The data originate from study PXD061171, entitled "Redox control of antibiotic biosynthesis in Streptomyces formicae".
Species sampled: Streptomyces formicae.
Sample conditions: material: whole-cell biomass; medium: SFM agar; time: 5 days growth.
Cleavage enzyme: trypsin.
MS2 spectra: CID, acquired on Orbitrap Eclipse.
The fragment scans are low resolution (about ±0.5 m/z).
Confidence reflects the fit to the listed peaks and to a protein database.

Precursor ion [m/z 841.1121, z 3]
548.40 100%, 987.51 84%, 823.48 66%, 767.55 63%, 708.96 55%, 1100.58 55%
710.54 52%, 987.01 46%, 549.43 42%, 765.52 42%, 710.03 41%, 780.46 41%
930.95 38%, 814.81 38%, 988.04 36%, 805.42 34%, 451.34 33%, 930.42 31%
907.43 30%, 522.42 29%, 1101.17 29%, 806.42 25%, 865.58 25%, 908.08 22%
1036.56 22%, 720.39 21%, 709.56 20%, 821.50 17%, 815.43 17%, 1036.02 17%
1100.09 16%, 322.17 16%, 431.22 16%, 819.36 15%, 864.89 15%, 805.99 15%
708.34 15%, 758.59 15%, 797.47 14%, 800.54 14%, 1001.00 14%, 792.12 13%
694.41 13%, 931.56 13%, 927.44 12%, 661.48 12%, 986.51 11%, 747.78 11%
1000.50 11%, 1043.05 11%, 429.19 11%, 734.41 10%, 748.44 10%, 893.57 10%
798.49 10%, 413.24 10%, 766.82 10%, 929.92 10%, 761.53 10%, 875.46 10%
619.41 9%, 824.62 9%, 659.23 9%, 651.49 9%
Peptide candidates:
1. (+304.21)-QAVGDDTFYDIVQGWAK(+304.21) | 90%
PTMs: a TMTpro tag on the N-terminus and a TMTpro tag on K17 | Elemental formula: C103[13C]14H175N23[15N]4O34 | Monoisotopic mass: 2520.3146 Da | Explained intensity: 20% | Bonds covered: 7 of 16 | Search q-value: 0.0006 | Protein's organism: Streptomyces formicae
Explained peaks: 451.34 is y1, 522.42 is y2, 708.34 is y3, 765.52 is y4, 893.57 is y5, 651.49 is b9 2+, 708.96 is b10 2+, 814.81 is b12 2+, 907.43 is b14 2+, 748.44 is y4-NH3, 875.46 is y5-H2O, 1000.50 is b15 2+ or y15-H2O 2+, 1036.02 is b16 2+ or y16-H2O 2+